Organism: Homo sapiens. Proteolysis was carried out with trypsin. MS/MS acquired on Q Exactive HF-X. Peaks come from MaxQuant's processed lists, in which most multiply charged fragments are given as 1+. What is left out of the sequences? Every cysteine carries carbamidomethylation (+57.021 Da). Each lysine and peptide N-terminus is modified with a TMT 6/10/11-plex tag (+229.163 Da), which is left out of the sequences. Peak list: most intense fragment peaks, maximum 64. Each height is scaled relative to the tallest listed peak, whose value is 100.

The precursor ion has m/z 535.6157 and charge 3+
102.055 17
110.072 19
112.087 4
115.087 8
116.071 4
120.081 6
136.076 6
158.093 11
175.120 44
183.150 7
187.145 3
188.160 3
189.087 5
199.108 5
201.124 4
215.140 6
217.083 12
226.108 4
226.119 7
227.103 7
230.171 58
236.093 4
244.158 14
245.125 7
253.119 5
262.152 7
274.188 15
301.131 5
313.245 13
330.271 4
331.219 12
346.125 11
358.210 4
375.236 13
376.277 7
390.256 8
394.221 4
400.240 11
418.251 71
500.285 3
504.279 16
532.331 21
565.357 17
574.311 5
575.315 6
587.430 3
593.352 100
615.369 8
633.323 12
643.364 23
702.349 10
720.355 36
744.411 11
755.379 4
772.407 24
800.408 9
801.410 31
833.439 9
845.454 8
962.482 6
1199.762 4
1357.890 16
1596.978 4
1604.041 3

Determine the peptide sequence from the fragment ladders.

From precursor m/z 535.6157 and charge 3+, the neutral mass comes to 1603.825 Da.

y ladder as read from the C-terminus, with water plus a proton (19.018) as the base:
y1 175.120: +156.102 = R
y2 262.152: +87.032 = S
y3 375.236: +113.084 = L/I
y4 504.279: +129.043 = E
y5 633.323: +129.044 = E
y6 720.355: +87.032 = S
y7 833.439: +113.084 = L/I
y8 962.482: +129.043 = E
From the last y ion to the intact peptide (MH+): 642.35 = residues left unassigned

Take a proton (1.007) as the start and read the b series from the N-terminus:
b1 331.219: +330.212 = T with the terminal +229.16
b2 418.251: +87.032 = S
b4 643.364: +225.113 = a gap that fits P + Q (order open)
b5 772.407: +129.043 = E

Putting the steps together: TS[gap 225.113]ELSEELSR. This is not a full sequence. Any L could be I.

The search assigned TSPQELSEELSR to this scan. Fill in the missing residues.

- PQ: calculated 225.111, observed 225.113
The whole peptide comes to 1603.826 Da, against 1603.825 measured.

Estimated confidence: 99%
Fragment assignments: 418.251 is b(2), 230.171 is whole tag, 175.120 is y(1), 720.355 is y(6), 772.407 is b(5), 643.364 is b(4), 102.055 is Imm-E, 504.279 is y(4), 375.236 is y(3), 633.323 is y(5), 331.219 is b(1), 400.240 is b(2)-H2O, 744.411 is a(5), 346.125 is int SEE, 158.093 is y(1)-NH3, 702.349 is y(6)-H2O, 833.439 is y(7), 615.369 is a(4), 390.256 is a(2), 245.125 is y(2)-NH3, 262.152 is y(2), 962.482 is y(8), 358.210 is y(3)-NH3, 112.087 is Imm-R-NH3, 755.379 is b(5)-NH3